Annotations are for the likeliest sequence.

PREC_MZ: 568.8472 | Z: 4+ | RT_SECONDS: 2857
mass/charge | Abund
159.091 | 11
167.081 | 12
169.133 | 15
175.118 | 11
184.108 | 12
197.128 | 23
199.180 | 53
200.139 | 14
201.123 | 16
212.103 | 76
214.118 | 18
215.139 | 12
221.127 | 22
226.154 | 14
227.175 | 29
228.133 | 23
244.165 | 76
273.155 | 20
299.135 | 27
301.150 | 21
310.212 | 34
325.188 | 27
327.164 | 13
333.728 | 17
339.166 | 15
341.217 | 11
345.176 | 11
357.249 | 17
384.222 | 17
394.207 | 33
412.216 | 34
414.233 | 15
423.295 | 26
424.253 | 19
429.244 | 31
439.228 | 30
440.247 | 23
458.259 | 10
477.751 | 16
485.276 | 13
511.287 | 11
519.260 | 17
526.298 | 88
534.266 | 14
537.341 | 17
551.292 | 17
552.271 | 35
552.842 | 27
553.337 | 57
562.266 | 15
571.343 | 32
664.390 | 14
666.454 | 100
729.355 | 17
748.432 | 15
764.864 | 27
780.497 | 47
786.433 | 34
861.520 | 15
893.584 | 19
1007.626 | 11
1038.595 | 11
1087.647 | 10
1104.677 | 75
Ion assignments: y(2)+ 244.165; y(3)+ 357.249; y(6)+ 666.454; y(6)++ 333.728; y(7)+ 780.497; y(8)+ 893.584; y(9)+ 1007.626; y(10)+ 1104.677; y(10)++ 552.842; b(2)+ 227.175; b(6)+ 571.343; y(2)-H2O+ 226.154; y(10)-NH3+ 1087.647; b(6)-H2O+ 553.337; a(2)+ 199.180; int. GGV 214.118; int. SGGV 301.150; int. VLP 310.212; int. LPN 325.188; int. SGVT 345.176; int. PVLL 423.295; int. VLPN 424.253; int. PNIN 439.228
Candidate: LLSGVTIASGGVLPNINPVLLPK (0.90)
PTMs: none
Chemical formula: C105H182N26O29
Calculated monoisotopic mass: 2271.3566 Da
Explained intensity: 47%
Backbone bonds with an ion: 9 of 22
Precursor neutral mass: 2271.360 Da
Residues whose order the peaks leave open: S3-T6, I7-L13, P18-L20, P22-K23

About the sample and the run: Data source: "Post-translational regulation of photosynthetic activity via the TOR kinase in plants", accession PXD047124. The sample was sourced from Nicotiana benthamiana. Sample details: material: leaf; treatment: vehicle (DMSO). The peptides come from proteins digested with trypsin. MS2 spectra: HCD, acquired on Q Exactive.